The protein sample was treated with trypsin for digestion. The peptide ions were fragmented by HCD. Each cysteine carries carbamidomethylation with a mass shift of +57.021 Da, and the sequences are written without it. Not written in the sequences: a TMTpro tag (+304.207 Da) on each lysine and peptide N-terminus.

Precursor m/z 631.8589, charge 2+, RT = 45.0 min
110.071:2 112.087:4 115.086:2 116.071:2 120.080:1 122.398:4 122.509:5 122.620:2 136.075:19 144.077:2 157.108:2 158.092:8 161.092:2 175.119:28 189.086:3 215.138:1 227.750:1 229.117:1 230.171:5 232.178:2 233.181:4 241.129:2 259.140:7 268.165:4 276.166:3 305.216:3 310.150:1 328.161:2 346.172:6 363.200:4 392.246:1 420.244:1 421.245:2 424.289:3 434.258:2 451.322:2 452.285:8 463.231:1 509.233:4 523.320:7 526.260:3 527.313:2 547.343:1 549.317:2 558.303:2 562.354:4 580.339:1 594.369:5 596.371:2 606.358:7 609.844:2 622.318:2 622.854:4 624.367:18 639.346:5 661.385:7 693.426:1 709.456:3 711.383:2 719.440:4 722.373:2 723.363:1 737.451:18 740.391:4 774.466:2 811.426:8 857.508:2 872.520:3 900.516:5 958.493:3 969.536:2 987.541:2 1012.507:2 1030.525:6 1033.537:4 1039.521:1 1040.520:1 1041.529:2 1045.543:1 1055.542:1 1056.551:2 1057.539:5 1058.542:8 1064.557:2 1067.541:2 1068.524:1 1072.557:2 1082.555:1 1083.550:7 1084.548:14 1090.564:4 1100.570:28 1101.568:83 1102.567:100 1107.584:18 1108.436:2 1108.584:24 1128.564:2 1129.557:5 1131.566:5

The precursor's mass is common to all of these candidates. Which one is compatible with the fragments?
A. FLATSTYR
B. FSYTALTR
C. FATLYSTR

Answer: C

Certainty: 99%
Annotated peaks:
112.087	immonium R-NH3
120.080	immonium F
136.075	immonium Y
157.108	y1-H2O
158.092	y1-NH3
175.119	y1
259.140	y2-NH3
276.166	y2
305.216	whole tag
346.172	y3-NH3
363.200	y3
424.289	a1
452.285	b1
509.233	y4-NH3
523.320	b2
526.260	y4
596.371	a3
606.358	b3-H2O
622.318	y5-NH3
622.854	precursor-H2O++
624.367	b3
639.346	y5
709.456	a4
719.440	b4-H2O
723.363	y6-NH3
737.451	b4
740.391	y6
811.426	y7
872.520	a5
900.516	b5
969.536	b6-H2O
987.541	b6